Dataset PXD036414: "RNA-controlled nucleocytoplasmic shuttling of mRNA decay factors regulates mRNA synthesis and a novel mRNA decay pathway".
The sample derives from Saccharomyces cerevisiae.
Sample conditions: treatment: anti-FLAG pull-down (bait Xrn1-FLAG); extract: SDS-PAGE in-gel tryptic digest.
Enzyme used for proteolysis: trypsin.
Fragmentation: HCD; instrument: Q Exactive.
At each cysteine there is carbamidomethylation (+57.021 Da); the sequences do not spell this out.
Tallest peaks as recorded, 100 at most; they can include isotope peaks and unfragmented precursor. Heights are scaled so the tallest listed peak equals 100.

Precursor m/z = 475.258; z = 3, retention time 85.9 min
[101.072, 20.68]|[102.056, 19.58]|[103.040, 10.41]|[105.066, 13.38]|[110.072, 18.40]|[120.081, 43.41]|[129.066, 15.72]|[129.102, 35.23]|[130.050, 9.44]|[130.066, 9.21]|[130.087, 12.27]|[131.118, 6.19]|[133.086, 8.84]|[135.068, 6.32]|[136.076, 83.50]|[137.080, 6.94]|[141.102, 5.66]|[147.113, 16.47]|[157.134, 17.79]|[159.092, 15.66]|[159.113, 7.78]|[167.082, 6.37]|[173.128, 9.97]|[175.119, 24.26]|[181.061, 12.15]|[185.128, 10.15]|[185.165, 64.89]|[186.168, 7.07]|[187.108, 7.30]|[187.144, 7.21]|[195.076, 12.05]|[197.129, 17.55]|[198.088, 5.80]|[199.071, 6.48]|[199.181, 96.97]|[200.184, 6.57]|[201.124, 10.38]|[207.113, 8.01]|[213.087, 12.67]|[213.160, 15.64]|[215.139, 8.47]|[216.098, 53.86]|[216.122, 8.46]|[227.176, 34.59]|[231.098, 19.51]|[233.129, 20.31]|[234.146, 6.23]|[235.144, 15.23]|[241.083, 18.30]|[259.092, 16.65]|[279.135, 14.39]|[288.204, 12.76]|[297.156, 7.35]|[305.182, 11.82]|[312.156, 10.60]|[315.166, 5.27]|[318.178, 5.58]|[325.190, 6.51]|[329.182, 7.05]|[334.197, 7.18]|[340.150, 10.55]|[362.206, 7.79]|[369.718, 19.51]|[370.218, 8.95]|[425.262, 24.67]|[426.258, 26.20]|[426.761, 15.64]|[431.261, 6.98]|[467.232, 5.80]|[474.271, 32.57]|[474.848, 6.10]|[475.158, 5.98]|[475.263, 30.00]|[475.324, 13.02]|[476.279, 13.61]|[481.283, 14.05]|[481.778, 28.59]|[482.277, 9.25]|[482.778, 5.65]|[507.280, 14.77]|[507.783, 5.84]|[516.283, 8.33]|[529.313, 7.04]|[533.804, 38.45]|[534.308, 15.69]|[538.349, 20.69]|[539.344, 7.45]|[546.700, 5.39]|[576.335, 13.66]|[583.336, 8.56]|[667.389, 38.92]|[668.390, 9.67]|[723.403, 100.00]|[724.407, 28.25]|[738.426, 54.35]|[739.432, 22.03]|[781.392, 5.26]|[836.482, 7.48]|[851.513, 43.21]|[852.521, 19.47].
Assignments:
* 175.119 = y1 +R
* 288.204 = y2 +L
* 425.262 = y3 +H
* 538.349 = y4 +L
* 667.389 = y5 +E
* 334.197 = y5²⁺
* 738.426 = y6 +A
* 369.718 = y6²⁺
* 851.513 = y7 +L
* 426.258 = y7²⁺
* 533.804 = y9²⁺ +SQ
* 583.336 = y10²⁺ +V
* 259.092 = b2 +EE
* 325.190 = y5-H2O²⁺
* 481.283 = y8-H2O²⁺
* 481.778 = y8-NH3²⁺
* 241.083 = b2-H2O
* 340.150 = b3-H2O
* 102.056 = a1
* 231.098 = a2
* 297.156 = int(VSQ-H2O)
* 315.166 = int(VSQ)
* 329.182 = int(SQL)
* 101.072 = Q immonium
* 110.072 = H immonium
* 370.218 = y6²⁺ M+1
* 426.761 = y7²⁺ M+1
* 482.277 = y8-NH3²⁺ M+1
* 482.778 = y8-NH3²⁺ M+2
* 534.308 = y9²⁺ M+1
* 668.390 = y5 M+1
* 739.432 = y6 M+1
* 852.521 = y7 M+1
Potential peptides:
1. EEVSQLAELHLR, probability 0.99
Mods: none; Calculated mass: 1422.7467 Da; Explained intensity: 35%; Backbone bonds with an ion: 9 of 11; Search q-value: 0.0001; Protein match: U3 small nucleolar RNA-associated protein 10 (UTP10, P42945); Species: Saccharomyces cerevisiae; Residues the ladder does not order: S4-Q5